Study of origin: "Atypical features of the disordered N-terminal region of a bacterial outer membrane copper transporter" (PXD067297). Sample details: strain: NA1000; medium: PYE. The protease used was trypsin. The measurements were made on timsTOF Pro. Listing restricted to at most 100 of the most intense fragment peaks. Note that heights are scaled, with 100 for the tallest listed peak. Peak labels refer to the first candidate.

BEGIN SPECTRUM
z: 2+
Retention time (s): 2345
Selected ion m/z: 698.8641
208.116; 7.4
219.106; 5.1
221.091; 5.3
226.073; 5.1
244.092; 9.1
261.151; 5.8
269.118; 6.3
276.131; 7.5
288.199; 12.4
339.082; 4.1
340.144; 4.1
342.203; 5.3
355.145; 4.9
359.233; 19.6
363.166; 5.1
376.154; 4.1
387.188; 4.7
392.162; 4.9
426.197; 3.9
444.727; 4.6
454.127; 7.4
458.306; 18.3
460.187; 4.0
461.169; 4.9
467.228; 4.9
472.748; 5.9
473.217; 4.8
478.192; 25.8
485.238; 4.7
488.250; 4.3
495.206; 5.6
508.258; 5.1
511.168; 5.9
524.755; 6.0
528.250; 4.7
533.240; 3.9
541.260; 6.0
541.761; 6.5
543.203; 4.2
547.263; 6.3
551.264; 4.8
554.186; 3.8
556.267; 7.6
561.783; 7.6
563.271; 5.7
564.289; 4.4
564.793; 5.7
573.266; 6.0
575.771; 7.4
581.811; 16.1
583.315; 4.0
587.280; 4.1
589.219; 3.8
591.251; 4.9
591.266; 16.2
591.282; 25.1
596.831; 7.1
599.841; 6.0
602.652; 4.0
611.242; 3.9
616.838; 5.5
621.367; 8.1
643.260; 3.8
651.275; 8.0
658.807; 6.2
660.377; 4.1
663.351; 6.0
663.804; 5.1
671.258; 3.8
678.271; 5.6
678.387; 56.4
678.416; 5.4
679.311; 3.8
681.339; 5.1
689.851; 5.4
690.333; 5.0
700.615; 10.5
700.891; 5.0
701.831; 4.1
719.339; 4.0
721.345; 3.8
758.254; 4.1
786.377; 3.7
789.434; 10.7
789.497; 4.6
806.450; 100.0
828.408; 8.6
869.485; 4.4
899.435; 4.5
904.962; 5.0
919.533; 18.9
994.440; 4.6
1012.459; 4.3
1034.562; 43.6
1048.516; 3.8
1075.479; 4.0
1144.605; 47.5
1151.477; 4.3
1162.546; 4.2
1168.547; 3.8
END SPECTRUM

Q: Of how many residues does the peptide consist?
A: It contains 12 residues.

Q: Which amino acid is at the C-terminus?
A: Arginine, R.

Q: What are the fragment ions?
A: y2 288.199, y4 458.306, y5 621.367, y6 678.387, y7 806.450, y8 919.533, y9 1034.562, y10^2 581.811, b3 363.166, b4 478.192, b5 591.282, b6 719.339, y7-NH3 789.434, y10-H2O 1144.605, b4-H2O 460.187, b4-NH3 461.169, b5-H2O 573.266, prec-H2O^2 689.851, internal-GY 221.091, internal-QD 244.092, internal-FQ 276.131

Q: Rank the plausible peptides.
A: SFQDIQGYVALR
Match confidence: 0.99
Other candidates: none in contention

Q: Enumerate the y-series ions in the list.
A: y2, y4, y5, y6, y7, y8, y9 and y10.

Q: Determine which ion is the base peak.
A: Ion: y7. m/z: 806.450. Corresponds to the last 7 residues (QGYVALR), charge 1+.

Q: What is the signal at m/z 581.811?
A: m/z 581.811 corresponds to y10^2, i.e. the last 10 residues (QDIQGYVALR), charge 2+.

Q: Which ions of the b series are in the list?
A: b3, b4, b5 and b6.